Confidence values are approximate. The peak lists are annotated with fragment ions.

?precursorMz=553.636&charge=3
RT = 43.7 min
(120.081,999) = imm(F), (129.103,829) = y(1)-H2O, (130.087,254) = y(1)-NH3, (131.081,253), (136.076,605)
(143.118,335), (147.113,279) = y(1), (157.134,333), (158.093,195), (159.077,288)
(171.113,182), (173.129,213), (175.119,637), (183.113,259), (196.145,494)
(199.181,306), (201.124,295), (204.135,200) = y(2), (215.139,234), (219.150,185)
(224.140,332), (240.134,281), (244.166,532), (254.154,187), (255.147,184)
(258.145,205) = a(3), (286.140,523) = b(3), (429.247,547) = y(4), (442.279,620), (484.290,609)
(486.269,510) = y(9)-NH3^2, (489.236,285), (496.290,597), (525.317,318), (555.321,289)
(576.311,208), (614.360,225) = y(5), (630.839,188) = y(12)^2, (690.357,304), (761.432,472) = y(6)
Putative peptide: GDLLSANGGIFK(+57.02)PQGK (tentative, 40%)
Observed mass: 1657.886 Da

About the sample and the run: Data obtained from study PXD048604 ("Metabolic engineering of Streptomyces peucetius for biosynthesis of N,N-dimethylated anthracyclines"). Sampled organism(s): Streptomyces peucetius subsp. caesius. The proteins underwent trypsin digestion. Acquisition details: instrument Q Exactive HF, fragmentation HCD.